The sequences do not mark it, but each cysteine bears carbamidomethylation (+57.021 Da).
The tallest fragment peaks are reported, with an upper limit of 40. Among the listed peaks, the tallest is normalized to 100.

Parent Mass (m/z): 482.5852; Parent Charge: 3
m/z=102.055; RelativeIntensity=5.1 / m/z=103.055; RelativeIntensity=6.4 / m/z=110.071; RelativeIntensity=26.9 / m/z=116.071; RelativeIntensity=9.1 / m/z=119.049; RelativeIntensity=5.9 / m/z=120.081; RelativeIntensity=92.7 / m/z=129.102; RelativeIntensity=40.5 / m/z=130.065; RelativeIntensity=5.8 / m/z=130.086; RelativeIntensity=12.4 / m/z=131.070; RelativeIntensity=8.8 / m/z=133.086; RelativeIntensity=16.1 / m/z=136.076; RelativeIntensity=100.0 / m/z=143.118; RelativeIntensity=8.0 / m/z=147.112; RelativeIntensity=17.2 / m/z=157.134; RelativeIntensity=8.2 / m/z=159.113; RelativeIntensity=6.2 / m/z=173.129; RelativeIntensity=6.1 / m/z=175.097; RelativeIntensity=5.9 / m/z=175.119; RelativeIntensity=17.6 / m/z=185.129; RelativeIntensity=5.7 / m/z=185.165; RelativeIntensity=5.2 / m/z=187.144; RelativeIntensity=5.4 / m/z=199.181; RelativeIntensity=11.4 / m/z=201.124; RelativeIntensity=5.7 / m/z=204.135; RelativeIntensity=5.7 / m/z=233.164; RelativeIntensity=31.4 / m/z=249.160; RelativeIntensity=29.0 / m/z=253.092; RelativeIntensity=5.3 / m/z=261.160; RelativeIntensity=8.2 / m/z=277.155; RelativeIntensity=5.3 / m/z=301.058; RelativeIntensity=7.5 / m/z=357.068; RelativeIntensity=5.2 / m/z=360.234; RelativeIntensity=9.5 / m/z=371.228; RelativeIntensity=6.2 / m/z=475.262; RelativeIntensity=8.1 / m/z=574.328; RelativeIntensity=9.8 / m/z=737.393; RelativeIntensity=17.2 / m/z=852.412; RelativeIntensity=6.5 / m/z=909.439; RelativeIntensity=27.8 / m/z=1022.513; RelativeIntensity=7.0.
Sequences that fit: {"YLFLGDYVDRGK": "99%"}
Calculated mass: 1444.7351 Da
Matched intensity: 69%
Observed mass: 1444.734 Da
Residues the ladder does not order: Y1-L2
Fragment assignments: imm(F) (120.081), y1-H2O (129.102), y1-NH3 (130.086), imm(Y) (136.076), y1 (147.112), y2 (204.135), int LF-CO (233.164), a2 (249.160), int LF (261.160), b2 (277.155), y3 (360.234), y4 (475.262), y5 (574.328), y6 (737.393), y7 (852.412), y8 (909.439), y9 (1022.513)

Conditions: Sampled organism(s): Homo sapiens. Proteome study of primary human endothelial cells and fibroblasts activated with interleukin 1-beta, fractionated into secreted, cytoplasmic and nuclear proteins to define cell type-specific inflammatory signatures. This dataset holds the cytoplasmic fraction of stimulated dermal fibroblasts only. Conditions of this sample: material: primary fibroblasts; treatment: interleukin 1-beta; extract: cytoplasmic fraction; method: Q Exactive, data-dependent, label-free. MS2 fragmentation method: HCD.